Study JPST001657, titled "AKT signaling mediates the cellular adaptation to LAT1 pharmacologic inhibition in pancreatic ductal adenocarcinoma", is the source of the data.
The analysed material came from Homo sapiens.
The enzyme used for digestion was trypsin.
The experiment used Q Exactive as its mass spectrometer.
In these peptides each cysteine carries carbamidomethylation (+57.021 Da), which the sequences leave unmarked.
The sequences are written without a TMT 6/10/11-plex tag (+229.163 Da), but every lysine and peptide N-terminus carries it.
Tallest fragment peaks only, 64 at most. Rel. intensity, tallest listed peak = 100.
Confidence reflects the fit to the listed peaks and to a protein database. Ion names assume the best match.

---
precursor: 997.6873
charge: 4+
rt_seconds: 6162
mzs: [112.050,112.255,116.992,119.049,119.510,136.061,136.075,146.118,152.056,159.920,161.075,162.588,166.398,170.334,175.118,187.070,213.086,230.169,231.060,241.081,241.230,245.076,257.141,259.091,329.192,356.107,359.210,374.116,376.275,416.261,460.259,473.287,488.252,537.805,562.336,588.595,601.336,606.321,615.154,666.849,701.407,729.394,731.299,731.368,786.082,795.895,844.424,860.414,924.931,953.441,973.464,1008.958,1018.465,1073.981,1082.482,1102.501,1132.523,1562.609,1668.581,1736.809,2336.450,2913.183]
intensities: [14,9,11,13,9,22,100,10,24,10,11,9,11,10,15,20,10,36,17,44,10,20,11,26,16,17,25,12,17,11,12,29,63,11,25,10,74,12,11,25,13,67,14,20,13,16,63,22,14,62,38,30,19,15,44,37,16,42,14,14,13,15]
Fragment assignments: 136.075 = imm. Y | 230.169 = tag ion | 356.107 = internal-DEE-H2O | 359.210 = b1 | 374.116 = internal-DEE | 376.275 = y1 | 416.261 = y5(2+) | 473.287 = y7(2+) | 537.805 = y8(2+) | 562.336 = y3 | 666.849 = y10(2+) | 701.407 = y4-NH3 | 731.368 = y11(2+) | 795.895 = y12(2+) | 844.424 = b5 | 860.414 = y13(2+) | 924.931 = y14(2+) | 973.464 = b6 | 1008.958 = y16-H2O(2+) | 1073.981 = y17-NH3(2+) | 1082.482 = y17(2+)
Best match: EIQDEEDDDDYVEEGEEEEEEEEGGLRGEK
Probability: 0.90
Modified residues: only the fixed ones; Monoisotopic mass: 3986.7078 Da; Precursor mass error: +3.1 ppm; Matched intensity: 40%; Backbone bonds with an ion: 14 of 29; Organism: Homo sapiens; Precursor neutral mass: 3986.720 Da